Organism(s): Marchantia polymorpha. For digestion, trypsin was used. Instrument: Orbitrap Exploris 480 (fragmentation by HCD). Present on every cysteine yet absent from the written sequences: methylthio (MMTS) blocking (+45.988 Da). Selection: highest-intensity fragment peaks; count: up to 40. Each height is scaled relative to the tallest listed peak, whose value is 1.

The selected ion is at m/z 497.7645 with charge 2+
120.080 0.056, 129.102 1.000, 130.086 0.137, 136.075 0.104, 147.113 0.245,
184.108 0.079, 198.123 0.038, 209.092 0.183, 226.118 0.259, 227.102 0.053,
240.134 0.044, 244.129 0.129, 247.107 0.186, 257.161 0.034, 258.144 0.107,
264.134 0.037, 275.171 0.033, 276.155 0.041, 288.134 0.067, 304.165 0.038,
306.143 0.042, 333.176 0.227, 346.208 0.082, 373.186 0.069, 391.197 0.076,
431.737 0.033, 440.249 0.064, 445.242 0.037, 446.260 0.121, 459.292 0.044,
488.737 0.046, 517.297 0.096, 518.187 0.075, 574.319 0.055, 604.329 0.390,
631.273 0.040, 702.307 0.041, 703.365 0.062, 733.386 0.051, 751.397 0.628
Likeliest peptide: DKFSALGEK (0.99)
Mods: none
Molecular formula: C44H71N11O15
Cleavages seen: 8 of 8
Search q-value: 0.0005
Interpreted peaks: 147.113 is y1 +K | 276.155 is y2 +E | 333.176 is y3 +G | 446.260 is y4 +L | 517.297 is y5 +A | 604.329 is y6 +S | 751.397 is y7 +F | 440.249 is y8++ +K | 244.129 is b2 +DK | 391.197 is b3 +F | 129.102 is y1-H2O | 130.086 is y1-NH3 | 258.144 is y2-H2O | 733.386 is y7-H2O | 431.737 is y8-NH3++ | 226.118 is b2-H2O | 227.102 is b2-NH3 | 373.186 is b3-H2O | 288.134 is internal FSA-H2O | 306.143 is internal FSA | 120.080 is imm(F)